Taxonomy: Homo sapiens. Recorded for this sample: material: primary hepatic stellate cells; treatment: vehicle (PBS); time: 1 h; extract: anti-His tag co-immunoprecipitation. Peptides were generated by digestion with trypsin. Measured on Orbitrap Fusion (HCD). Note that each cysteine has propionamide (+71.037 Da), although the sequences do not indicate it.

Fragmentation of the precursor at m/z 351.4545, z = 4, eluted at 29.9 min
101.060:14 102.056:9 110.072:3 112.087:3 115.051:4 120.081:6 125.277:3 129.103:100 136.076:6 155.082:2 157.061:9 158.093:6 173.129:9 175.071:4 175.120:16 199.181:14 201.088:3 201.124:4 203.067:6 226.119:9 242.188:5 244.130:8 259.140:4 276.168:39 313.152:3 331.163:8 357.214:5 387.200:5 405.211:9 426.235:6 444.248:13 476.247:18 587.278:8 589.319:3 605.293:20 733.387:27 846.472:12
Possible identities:
1) LLSDKLKEAETR	0.99
Molecular formula: C60H107N17O21
Precursor mass error: +4.4 ppm
Bonds covered: 7 of 11
From protein: Tropomyosin alpha-4 chain (TPM4, P67936)
Precursor neutral mass: 1401.789 Da
Residues whose order the peaks leave open: L1-K5
Fragment ions:
y1 +R: 175.120
y2 +T: 276.168
y3 +E: 405.211
y4 +A: 476.247
y5 +E: 605.293
y6 +K: 733.387
y7 +L: 846.472
y1-NH3: 158.093
y2-NH3: 259.140
y3-H2O: 387.200
y5-H2O: 587.278
a2: 199.181
internal-LS-CO: 173.129
internal-SD-CO: 175.071
internal-EA: 201.088
internal-LS: 201.124
internal-SD: 203.067
internal-KL: 242.188
internal-DK: 244.130
internal-SDK-H2O: 313.152
internal-SDK: 331.163
internal-DKL: 357.214
internal-LSDK: 444.248
immonium E: 102.056
immonium R-NH3: 112.087